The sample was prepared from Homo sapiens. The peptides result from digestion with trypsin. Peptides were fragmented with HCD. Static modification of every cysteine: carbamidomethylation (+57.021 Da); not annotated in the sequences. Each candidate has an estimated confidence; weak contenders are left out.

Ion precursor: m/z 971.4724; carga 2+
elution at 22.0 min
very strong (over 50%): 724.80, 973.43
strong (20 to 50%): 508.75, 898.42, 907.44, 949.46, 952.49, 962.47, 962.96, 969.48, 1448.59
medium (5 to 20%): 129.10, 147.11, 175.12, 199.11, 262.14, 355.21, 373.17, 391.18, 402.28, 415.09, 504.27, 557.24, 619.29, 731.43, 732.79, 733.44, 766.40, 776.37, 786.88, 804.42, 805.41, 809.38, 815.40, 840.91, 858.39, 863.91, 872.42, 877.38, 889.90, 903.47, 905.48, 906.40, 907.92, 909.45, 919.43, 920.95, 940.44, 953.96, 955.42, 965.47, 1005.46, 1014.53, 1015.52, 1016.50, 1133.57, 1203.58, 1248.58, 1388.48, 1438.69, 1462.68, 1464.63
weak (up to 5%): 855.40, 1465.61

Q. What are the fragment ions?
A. 147.11 y1 | 262.14 y2 | 391.18 y3 | 504.27 y4 | 619.29 y5 | 877.38 y7 | 1005.46 y8 | 1133.57 y9 | 1248.58 y10 | 786.88 y13++ | 815.40 y14++ | 872.42 y15++ | 920.95 y16++ | 199.11 b2 | 809.38 b8 | 1438.69 b13 | 776.37 b14++ | 840.91 b15++ | 898.42 b16++ | 129.10 y1-H2O | 373.17 y3-H2O | 863.91 y15-NH3++ | 889.90 b16-NH3++ | 962.47 precursor-H2O++ | 962.96 precursor-NH3++

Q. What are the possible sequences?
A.
- TPNGPNIDKKEEDLEDK (99%)

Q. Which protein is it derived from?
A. Heat shock protein 105 kDa (HSPH1, Q92598), residues 815 to 831.

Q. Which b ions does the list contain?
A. b2, b8, b13, b14, b15 and b16.

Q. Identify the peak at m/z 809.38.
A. m/z: 809.38 | Ion: b8 | Description: the first 8 residues (TPNGPNID), charge 1+